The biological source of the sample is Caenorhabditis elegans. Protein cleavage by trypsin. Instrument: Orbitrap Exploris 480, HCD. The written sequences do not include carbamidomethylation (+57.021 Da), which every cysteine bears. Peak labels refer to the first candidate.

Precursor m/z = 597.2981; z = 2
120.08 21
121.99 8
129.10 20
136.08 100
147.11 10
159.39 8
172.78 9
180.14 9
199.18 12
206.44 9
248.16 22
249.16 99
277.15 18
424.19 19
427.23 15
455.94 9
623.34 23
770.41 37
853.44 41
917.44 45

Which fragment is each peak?
147.11	y1 +K
248.16	y2 +T
623.34	y5 +FEV
770.41	y6 +F
917.44	y7 +M(+15.99)
277.15	b2 +YI
424.19	b3 +M(+15.99)
129.10	y1-H2O
249.16	a2
120.08	immonium F
136.08	immonium Y

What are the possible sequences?
YIM(+15.99)FFEVTK - firm

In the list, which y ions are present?
y1, y2, y5, y6 and y7.

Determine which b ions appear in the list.
b2 and b3.

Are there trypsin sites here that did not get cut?
Missed cleavages: none.